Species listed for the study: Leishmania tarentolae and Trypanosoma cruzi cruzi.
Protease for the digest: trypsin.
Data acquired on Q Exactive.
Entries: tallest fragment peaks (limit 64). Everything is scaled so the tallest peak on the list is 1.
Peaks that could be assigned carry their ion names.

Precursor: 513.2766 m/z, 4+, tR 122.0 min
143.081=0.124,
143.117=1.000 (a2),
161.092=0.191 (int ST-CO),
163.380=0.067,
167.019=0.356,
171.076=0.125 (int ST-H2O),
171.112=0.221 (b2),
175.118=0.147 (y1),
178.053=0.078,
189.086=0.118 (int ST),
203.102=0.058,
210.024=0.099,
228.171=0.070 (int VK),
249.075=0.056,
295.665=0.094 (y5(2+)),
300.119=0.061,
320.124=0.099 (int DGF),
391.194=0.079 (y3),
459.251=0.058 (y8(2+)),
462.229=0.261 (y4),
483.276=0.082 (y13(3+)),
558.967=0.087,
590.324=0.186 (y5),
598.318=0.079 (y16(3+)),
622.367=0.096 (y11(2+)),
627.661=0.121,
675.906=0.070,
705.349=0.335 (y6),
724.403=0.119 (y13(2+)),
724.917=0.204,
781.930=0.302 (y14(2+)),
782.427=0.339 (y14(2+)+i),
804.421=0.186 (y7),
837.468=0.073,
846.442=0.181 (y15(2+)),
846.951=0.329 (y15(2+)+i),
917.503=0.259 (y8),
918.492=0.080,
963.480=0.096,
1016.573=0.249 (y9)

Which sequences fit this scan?
AVSTEDGFVKVLVDKATDR
Posterior probability: 0.99
Other contenders: none close